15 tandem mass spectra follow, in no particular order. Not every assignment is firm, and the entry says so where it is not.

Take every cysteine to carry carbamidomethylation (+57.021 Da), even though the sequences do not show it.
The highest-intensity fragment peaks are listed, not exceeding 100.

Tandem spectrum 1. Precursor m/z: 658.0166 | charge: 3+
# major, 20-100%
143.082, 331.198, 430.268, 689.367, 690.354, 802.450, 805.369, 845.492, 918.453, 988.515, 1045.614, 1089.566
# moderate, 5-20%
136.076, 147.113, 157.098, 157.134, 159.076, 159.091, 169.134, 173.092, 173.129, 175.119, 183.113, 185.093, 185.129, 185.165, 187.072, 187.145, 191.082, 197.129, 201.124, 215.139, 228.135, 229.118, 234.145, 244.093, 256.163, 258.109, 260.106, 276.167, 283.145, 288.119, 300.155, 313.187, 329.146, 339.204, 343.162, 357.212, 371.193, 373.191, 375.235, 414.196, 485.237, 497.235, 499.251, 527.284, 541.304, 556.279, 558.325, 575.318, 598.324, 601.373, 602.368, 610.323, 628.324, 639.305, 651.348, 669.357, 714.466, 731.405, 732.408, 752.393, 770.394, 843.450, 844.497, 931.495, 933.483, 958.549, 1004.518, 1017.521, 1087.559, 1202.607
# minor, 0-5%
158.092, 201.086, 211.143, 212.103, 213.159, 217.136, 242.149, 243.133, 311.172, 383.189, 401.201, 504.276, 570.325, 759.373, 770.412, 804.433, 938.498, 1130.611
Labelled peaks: 147.113 y1 +K, 234.145 y2 +S, 331.198 y3 +P, 430.268 y4 +V, 558.325 y5 +Q, 689.367 y6 +M, 802.450 y7 +I, 931.495 y8 +E, 988.515 y9 +G, 1089.566 y10 +T, 143.082 b2 +AA, 256.163 b3 +I, 371.193 b4 +D, 499.251 b6 +AG, 598.324 b7 +V, 669.357 b8 +A, 770.412 b9 +T, 313.187 y3-H2O, 157.098 y3-H2O++, 541.304 y5-NH3, 651.348 b8-H2O, 752.393 b9-H2O, 570.325 a7, 228.135 internal AGV, 244.093 internal DAG, 288.119 internal TGE, 300.155 internal AID, 343.162 internal DAGV, 373.191 internal IMQ, 401.201 internal LTGE
Hits:
1. AAIDAGVATLTGEIMQVPSK: 99%
Chemical formula: C85H146N22O29S
Protein: tRNA pseudouridine synthase B (truB, A0ABY3YX29)
Taxon: Streptomyces rimosus
Precursor neutral mass: 1971.028 Da

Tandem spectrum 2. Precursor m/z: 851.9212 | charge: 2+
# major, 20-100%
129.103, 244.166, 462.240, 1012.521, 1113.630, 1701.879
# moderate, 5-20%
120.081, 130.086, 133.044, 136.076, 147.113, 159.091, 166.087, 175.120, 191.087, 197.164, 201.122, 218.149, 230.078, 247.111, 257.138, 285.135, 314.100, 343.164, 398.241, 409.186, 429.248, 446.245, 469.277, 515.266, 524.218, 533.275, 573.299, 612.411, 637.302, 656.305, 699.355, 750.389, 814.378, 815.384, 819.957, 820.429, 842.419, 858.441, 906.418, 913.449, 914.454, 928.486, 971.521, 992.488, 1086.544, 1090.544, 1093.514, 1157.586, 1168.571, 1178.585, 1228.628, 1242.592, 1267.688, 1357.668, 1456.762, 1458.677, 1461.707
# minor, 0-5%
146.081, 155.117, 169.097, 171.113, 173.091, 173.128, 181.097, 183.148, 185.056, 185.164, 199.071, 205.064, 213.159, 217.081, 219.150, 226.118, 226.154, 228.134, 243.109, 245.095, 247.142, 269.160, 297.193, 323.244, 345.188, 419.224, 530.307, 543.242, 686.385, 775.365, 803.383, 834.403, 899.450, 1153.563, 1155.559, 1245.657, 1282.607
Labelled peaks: 175.120 y1 +R, 530.307 y6, 858.441 y9 +EQA, 971.521 y10 +I, 1086.544 y11 +D, 1157.586 y12 +A, 1228.628 y13 +A, 1357.668 y14 +E, 1456.762 y15 +V, 247.111 b2 +VM(ox)
Hits:
1. VM(ox)VEAADIEQAGAVAGR: 90%
Chemical formula: C70H119N21O26S
Protein: Phosphoglucosamine mutase (glmM, A0ABY3Z3M7)
Taxon: Streptomyces rimosus
Precursor neutral mass: 1701.828 Da

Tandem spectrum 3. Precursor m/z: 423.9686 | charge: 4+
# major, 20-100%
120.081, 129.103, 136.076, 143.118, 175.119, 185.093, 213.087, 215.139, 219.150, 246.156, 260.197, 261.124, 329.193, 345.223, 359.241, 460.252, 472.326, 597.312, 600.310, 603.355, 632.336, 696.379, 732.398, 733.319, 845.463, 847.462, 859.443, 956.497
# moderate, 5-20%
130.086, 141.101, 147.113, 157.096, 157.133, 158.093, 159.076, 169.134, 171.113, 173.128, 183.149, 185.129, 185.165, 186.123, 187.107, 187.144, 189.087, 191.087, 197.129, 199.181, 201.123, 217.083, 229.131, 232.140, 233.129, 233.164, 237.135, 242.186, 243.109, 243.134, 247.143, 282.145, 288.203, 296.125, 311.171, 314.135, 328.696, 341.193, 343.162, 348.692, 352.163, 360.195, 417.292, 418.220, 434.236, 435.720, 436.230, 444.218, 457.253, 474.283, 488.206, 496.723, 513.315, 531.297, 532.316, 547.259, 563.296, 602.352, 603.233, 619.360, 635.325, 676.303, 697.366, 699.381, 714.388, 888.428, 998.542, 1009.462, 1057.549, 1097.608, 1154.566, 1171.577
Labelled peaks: 175.119 y1 +R, 246.156 y2 +A, 359.241 y3 +I, 472.326 y4 +L, 488.206 b4, 603.233 b5 +D, 496.723 b8++ +FKN, 158.093 y1-NH3, 229.131 y2-NH3, 120.081 imm F
Hits:
1. KEDDDFKNQTLIAR: 99%
Chemical formula: C72H117N21O26
Protein: DUF3558 domain-containing protein (SRIMR7_21605, A0ABY3Z5E9)
Taxon: Streptomyces rimosus
Precursor neutral mass: 1691.845 Da

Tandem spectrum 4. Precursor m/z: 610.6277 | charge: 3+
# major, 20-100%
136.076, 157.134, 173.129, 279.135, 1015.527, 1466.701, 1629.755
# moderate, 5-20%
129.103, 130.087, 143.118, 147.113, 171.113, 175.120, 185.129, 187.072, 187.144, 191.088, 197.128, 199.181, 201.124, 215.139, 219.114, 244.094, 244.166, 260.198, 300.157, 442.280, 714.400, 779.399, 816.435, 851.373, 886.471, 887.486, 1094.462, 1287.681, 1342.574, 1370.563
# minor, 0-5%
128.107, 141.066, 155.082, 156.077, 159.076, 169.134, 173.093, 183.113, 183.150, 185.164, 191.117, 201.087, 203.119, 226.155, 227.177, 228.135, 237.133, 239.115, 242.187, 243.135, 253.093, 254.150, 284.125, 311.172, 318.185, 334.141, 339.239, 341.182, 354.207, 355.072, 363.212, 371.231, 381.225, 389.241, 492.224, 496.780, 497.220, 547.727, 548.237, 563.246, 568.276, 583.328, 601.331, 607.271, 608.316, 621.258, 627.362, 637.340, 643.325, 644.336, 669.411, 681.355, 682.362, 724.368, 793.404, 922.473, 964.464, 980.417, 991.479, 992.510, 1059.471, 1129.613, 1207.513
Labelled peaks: 147.113 y1 +K, 260.198 y2 +L, 389.241 y3 +E, 779.399 y6 +ENF, 991.479 y8 +PD, 1466.701 y12, 1629.755 y13 +Y, 201.124 b2 +SI, 129.103 y1-H2O, 130.087 y1-NH3, 242.187 y2-H2O, 371.231 y3-H2O, 183.113 b2-H2O, 173.129 a2, 492.224 internal YGDR, 136.076 imm Y
Hits:
1. SIYGDRFPDENFELK: 99%
Chemical formula: C83H120N20O27
Protein: Peptidyl-prolyl cis-trans isomerase (ppiA, A0ABY3Z806)
Taxon: Streptomyces rimosus
Precursor neutral mass: 1828.861 Da

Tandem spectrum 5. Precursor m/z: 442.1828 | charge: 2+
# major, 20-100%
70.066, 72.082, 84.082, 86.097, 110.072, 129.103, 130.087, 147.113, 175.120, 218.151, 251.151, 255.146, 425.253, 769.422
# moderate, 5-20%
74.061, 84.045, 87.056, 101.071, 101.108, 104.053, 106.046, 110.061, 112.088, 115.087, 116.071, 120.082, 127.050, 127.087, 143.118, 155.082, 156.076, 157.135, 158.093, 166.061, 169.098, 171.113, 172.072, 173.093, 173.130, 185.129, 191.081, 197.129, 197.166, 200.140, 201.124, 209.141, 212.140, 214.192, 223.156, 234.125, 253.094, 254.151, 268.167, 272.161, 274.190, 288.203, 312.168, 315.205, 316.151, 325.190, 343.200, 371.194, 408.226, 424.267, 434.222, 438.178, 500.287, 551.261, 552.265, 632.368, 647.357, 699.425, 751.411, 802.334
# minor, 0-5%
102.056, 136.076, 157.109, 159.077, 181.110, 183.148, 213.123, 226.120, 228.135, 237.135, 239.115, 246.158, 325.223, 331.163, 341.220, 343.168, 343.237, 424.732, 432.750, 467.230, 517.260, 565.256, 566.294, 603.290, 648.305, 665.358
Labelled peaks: 175.120 y1 +R, 434.222 y3 +QM, 565.256 y4 +M, 172.072 b2 +GN, 157.109 y1-H2O, 158.093 y1-NH3, 84.045 imm Q-NH3, 87.056 imm N, 101.071 imm Q, 104.053 imm M, 112.088 imm R-NH3
Hits:
1. GNM(ox)MQMR: 65%
2. GNMM(ox)QMR: 25%
These differ only in where the modification sits.
Protein: DNA-directed RNA polymerase subunit beta' (rpoC, A0ABY3Z3N9)
Taxon: Streptomyces rimosus
Precursor neutral mass: 882.351 Da

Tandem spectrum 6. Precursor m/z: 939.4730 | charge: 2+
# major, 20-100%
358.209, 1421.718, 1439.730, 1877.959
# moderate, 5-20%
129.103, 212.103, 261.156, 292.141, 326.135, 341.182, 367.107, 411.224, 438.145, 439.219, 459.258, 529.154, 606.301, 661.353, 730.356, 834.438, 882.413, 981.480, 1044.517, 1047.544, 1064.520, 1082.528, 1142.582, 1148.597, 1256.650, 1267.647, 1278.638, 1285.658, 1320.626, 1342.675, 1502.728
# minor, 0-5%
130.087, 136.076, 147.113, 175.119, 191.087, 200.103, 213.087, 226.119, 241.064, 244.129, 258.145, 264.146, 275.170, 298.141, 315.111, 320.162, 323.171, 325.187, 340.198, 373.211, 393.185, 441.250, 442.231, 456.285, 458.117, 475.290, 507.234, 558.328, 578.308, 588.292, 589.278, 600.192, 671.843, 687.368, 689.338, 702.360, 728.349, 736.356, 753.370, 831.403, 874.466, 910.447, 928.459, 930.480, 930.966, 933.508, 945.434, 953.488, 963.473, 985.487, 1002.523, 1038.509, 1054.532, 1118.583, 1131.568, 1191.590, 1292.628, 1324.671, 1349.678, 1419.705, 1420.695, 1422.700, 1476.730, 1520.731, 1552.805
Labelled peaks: 147.113 y1 +K, 261.156 y2 +N, 358.209 y3 +P, 459.258 y4 +T, 558.328 y5 +V, 687.368 y6 +E, 834.438 y7 +F, 933.508 y8 +V, 1047.544 y9 +N, 1148.597 y10 +T, 1285.658 y11 +H, 1342.675 y12 +G, 671.843 y12++, 1439.730 y13 +P, 1552.805 y14 +I, 326.135 b3 +(pyro)-QDV, 439.219 b4 +I, 730.356 b7 +PGH, 831.403 b8 +T, 945.434 b9 +N, 1044.517 b10 +V, 1191.590 b11 +F, 1320.626 b12 +E, 1419.705 b13 +V, 1520.731 b14 +T, 129.103 y1-H2O, 130.087 y1-NH3, 244.129 y2-NH3, 340.198 y3-H2O, 341.182 y3-NH3, 441.250 y4-H2O, 442.231 y4-NH3, 1131.568 y10-NH3, 1267.647 y11-H2O, 1324.671 y12-H2O, 1421.718 y13-H2O, 1422.700 y13-NH3, 1502.728 b14-H2O, 298.141 a3, 411.224 a4, 702.360 a7, 1292.628 a12, 930.480 parent-H2O++, 930.966 parent-NH3++, 212.103 internal PN, 292.141 internal PGH, 507.234 internal PGHTN, 606.301 internal PGHTNV
Hits:
1. (pyro)-QDVIPGHTNVFEVTPNK: 99%
Chemical formula: C84H128N22O27
Protein: cytochrome-c oxidase (ctaC, A0ABY3Z7Z1)
Taxon: Streptomyces rimosus
Precursor neutral mass: 1876.931 Da

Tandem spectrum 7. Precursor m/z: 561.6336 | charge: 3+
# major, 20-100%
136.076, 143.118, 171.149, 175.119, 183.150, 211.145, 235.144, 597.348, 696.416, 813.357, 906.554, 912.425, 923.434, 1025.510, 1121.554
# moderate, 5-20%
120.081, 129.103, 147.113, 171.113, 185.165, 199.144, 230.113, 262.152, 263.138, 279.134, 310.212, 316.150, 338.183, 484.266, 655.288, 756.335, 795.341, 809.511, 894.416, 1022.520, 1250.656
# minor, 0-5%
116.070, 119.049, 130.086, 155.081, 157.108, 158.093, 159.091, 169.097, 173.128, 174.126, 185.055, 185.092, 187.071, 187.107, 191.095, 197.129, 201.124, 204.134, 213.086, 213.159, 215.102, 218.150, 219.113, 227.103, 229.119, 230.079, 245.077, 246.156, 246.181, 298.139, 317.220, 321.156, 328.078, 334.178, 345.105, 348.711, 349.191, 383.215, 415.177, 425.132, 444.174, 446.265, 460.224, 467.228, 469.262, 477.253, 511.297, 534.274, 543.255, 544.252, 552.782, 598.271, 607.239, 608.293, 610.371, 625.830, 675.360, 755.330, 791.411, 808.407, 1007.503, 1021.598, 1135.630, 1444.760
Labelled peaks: 175.119 y1 +R, 246.156 y2 +A, 383.215 y3 +H, 484.266 y4 +T, 597.348 y5 +L, 696.416 y6 +V, 348.711 y6++, 809.511 y7 +I, 906.554 y8 +P, 1021.598 y9 +D, 511.297 y9++, 1135.630 y10 +N, 1250.656 y11 +D, 625.830 y11++, 675.360 y12++ +V, 171.113 b2 +AV, 334.178 b3 +Y, 157.108 y1-H2O, 158.093 y1-NH3, 467.228 y4-NH3, 143.118 a2, 310.212 internal PIV, 345.105 internal DND, 444.174 internal VDND, 136.076 imm Y
Hits:
1. AVYVDNDPIVLTHAR: 99%
Chemical formula: C75H119N21O23
Protein: S-adenosyl methyltransferase (SRIMR7_02025, A0ABY3YSG7)
Taxon: Streptomyces rimosus
Precursor neutral mass: 1681.879 Da

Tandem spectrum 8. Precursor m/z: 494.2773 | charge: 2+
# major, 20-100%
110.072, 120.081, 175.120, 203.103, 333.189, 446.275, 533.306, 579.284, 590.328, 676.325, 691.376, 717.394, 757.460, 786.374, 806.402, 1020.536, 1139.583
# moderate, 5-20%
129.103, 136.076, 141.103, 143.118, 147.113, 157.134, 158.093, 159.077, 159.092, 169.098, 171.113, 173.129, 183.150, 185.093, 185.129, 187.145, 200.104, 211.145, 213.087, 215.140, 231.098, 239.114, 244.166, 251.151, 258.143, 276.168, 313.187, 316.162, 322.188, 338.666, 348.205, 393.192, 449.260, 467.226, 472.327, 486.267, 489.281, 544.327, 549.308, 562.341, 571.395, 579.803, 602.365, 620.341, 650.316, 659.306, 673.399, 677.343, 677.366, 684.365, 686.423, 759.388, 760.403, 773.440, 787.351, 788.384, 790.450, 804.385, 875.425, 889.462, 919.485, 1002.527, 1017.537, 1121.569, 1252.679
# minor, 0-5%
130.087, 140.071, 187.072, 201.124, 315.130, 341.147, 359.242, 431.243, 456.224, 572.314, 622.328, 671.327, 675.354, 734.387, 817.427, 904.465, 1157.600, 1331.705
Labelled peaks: 175.120 y1 +R, 359.242 y3 +AL, 472.327 y4 +L, 571.395 y5 +V, 686.423 y6 +D, 757.460 y7 +A, 231.098 b2 +TE, 158.093 y1-NH3, 213.087 b2-H2O, 203.103 a2
Hits:
1. TEADVLALR: 90%
Chemical formula: C42H74N12O15
Precursor neutral mass: 986.540 Da

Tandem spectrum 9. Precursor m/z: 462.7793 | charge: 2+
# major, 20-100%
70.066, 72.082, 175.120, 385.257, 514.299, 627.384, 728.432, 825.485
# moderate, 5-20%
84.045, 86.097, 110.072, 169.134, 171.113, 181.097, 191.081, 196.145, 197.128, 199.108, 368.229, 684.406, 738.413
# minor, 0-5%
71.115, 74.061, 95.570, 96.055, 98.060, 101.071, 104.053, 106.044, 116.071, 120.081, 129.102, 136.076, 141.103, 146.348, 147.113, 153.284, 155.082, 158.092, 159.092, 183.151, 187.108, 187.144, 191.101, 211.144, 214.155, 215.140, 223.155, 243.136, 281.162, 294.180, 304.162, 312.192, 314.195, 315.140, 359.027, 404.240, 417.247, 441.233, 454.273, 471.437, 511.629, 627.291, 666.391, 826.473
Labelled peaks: 175.120 y1 +R, 385.257 y3 +PL, 514.299 y4 +E, 627.384 y5 +L, 314.195 y5++, 728.432 y6 +T, 825.485 y7 +P, 197.128 b2 +VP, 158.092 y1-NH3, 368.229 y3-NH3, 404.240 y7-H2O++, 169.134 a2, 171.113 internal PT-CO, 181.097 internal PT-H2O, 183.151 internal PL-CO, 187.144 internal TL-CO, 199.108 internal PT, 211.144 internal PL, 215.140 internal TL, 243.136 internal LE, 294.180 internal PTL-H2O, 312.192 internal PTL, 441.233 internal PTLE, 70.066 imm P, 72.082 imm V, 74.061 imm T, 84.045 imm E-H2O, 86.097 imm L/I
Hits:
1. VPTLEPLR: 99%
Chemical formula: C42H73N11O12
Protein: Depupylase (dop, A0ABY3ZA86)
Taxon: Streptomyces rimosus
Precursor neutral mass: 923.544 Da

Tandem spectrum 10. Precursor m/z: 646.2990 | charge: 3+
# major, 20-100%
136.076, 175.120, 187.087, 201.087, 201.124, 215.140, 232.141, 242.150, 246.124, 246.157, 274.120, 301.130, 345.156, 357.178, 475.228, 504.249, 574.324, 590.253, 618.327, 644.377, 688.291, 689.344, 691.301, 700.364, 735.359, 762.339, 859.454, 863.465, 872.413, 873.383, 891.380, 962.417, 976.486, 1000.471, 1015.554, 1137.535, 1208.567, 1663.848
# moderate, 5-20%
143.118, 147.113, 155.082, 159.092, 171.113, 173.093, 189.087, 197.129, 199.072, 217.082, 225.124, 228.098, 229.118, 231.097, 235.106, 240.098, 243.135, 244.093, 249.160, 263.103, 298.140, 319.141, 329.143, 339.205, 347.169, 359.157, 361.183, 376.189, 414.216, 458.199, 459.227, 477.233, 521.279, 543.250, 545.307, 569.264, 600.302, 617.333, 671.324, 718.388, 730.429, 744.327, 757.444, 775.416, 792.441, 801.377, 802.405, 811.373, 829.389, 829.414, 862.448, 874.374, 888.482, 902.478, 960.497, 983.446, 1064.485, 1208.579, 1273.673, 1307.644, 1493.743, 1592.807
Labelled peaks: 175.120 y1 +R, 232.141 y2 +G, 347.169 y3 +D, 475.228 y4 +Q, 590.253 y5 +D, 691.301 y6 +T, 762.339 y7 +A, 891.380 y8 +E, 962.417 y9 +A, 242.150 b2 +LQ, 357.178 b3 +D, 504.249 b4 +F, 617.333 b5 +L, 718.388 b6 +T, 458.199 y4-NH3, 744.327 y7-H2O, 873.383 y8-H2O, 225.124 b2-NH3, 600.302 b5-NH3, 700.364 b6-H2O, 829.414 b7-H2O, 359.157 internal TEQ, 376.189 internal DFL, 477.233 internal DFLT
Hits:
1. LQDFLTEQAEATDQDGR: 99%
Chemical formula: C80H125N23O33
Protein: Acyl-CoA dehydrogenase YdbM (ydbM, A0ABY3ZDR6)
Taxon: Streptomyces rimosus
Precursor neutral mass: 1935.875 Da

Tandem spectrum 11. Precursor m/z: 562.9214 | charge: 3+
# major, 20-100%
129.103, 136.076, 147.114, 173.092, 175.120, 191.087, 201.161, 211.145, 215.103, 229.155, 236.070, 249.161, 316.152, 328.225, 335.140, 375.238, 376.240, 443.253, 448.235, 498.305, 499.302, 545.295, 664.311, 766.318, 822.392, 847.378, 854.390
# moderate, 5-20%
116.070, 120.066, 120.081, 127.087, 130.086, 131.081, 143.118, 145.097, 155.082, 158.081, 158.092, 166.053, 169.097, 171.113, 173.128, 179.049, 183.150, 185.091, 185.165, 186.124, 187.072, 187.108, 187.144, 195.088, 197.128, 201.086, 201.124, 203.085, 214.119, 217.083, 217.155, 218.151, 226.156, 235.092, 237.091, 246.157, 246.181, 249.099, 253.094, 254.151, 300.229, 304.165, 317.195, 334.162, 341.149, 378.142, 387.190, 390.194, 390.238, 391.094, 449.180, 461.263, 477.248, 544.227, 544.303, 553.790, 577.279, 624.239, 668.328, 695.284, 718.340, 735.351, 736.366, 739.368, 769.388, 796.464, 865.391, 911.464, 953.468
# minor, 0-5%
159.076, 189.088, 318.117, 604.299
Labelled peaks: 175.120 y1 +R, 246.157 y2 +A, 317.195 y3 +A, 448.235 y4 +M, 577.279 y5 +E, 664.311 y6 +S, 735.351 y7 +A, 822.392 y8 +S, 624.239 b6, 695.284 b7 +A, 766.318 b8 +A, 865.391 b9 +V, 158.092 y1-NH3, 847.378 b9-H2O
Hits:
1. DGQEHGAAVSASEMAAR: 99%
Chemical formula: C66H107N23O27S
Protein: Uncharacterized protein (SRIMR7_32120, A0ABY3Z9I7)
Taxon: Streptomyces rimosus
Precursor neutral mass: 1685.742 Da

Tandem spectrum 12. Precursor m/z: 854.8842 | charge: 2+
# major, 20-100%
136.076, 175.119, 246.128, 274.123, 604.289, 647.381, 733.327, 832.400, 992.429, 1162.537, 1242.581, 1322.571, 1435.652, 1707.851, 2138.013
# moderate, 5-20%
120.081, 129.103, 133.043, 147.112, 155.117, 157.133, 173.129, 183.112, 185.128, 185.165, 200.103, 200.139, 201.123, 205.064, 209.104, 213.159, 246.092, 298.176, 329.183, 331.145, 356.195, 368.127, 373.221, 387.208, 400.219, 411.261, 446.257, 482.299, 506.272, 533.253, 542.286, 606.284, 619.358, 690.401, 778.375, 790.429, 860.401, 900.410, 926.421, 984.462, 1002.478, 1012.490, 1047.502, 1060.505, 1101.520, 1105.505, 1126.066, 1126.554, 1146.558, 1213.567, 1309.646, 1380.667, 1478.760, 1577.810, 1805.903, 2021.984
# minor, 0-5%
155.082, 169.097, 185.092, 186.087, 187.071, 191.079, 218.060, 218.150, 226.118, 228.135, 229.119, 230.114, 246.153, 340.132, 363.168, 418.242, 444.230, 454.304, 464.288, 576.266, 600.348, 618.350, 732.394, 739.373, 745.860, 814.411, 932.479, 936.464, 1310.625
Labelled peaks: 175.119 y1 +R, 373.221 y3 +PT, 533.253 y4 +C, 604.289 y5 +A, 733.327 y6 +E, 832.400 y7 +V, 992.429 y8 +C, 1162.537 y10 +GL, 1322.571 y11 +C, 1435.652 y12 +L, 274.123 b2 +CI, 387.208 b3 +L, 356.195 y3-NH3, 133.043 a1, 246.128 a2, 201.123 internal VE-CO, 218.060 internal CG, 229.119 internal VE, 331.145 internal LCG, 444.230 internal ILCG
Hits:
1. CILCGLCVEACPTR: 99%
Chemical formula: C68H117N21O22S4
Protein: NADH-quinone oxidoreductase subunit I (nqo7, A0ABY3Z3C6)
Taxon: Streptomyces rimosus
Precursor neutral mass: 1707.754 Da

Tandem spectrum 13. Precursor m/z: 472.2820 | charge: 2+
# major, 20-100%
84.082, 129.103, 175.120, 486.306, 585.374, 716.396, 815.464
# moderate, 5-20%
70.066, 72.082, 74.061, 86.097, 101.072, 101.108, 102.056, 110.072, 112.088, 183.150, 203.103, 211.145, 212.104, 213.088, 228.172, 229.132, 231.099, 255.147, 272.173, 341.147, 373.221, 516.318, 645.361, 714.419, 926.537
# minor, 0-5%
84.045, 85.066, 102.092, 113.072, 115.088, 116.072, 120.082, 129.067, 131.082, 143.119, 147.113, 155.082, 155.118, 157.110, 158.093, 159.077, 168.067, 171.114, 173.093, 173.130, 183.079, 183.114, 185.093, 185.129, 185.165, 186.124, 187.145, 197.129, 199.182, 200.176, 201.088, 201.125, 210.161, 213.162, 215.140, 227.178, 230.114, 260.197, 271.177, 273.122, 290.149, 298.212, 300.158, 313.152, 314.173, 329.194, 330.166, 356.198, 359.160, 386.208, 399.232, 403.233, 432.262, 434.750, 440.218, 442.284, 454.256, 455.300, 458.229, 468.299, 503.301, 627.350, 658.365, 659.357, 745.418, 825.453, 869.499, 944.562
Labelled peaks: 175.120 y1 +R, 290.149 y2 +D, 403.233 y3 +L, 516.318 y4 +L, 645.361 y5 +E, 716.396 y6 +A, 815.464 y7 +V, 228.172 b2 +KV, 157.110 y1-H2O, 158.093 y1-NH3, 273.122 y2-NH3, 386.208 y3-NH3, 627.350 y5-H2O, 399.232 y7-H2O++, 210.161 b2-H2O, 211.145 b2-NH3, 101.108 a1, 200.176 a2, 300.158 internal VAE, 314.173 internal AEL, 72.082 imm V, 84.045 imm E-H2O, 84.082 imm K-NH3, 86.097 imm L/I, 102.056 imm E, 112.088 imm R-NH3
Hits:
1. KVAELLDR: 99%
Chemical formula: C41H74N12O13
Protein: Phosphoenolpyruvate carboxylase (ppc, A0ABY3Z4W4)
Taxon: Streptomyces rimosus
Precursor neutral mass: 942.549 Da

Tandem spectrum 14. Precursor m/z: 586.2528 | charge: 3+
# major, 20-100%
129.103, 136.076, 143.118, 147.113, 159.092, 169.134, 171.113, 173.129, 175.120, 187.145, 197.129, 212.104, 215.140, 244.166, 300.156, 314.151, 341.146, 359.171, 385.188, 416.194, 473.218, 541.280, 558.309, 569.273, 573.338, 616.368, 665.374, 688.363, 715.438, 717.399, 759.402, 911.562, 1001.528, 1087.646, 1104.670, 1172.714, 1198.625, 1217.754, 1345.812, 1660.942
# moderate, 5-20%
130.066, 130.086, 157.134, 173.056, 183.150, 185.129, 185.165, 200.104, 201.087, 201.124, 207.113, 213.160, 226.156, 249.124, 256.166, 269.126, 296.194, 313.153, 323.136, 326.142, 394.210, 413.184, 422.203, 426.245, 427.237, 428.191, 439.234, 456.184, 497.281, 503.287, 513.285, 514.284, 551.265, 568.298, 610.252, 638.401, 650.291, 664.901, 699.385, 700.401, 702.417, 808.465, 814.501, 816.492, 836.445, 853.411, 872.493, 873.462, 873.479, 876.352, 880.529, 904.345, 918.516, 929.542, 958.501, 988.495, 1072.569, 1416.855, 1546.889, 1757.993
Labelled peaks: 147.113 y1 +K, 244.166 y2 +P, 853.411 y7, 904.345 b7, 129.103 y1-H2O, 130.086 y1-NH3, 226.156 y2-H2O, 249.124 a2, 876.352 a7, 136.076 imm Y, 159.092 imm W
Hits:
1. FESHCGWPSFYDPK: 60%
Precursor neutral mass: 1755.737 Da

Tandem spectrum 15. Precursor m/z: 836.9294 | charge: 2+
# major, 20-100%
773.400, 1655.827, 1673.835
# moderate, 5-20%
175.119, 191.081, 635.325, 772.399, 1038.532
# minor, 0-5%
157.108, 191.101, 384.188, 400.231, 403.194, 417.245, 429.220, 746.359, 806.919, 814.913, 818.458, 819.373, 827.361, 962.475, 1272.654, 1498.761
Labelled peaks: 175.119 y1 +R, 635.325 y5, 962.475 y8 +PTE, 1038.532 b9, 1272.654 b11 +PH, 1498.761 b13 +PE, 157.108 y1-H2O, 384.188 y3-NH3, 746.359 y6-H2O
Hits:
1. RQQAQVPTEPHPER: 90%
Chemical formula: C70H113N25O23
Protein: Cell division protein SepF (sepF2, A0ABY3Z9D7)
Taxon: Streptomyces rimosus
Precursor neutral mass: 1671.844 Da

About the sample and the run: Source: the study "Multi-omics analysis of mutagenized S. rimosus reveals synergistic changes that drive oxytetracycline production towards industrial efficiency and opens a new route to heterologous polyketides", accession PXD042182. The biological material was derived from Streptomyces rimosus subsp. rimosus. Digest: trypsin. The measurements were made on Q Exactive HF. Multiply charged fragments may be listed at their singly charged m/z, since the data were charge-deconvoluted.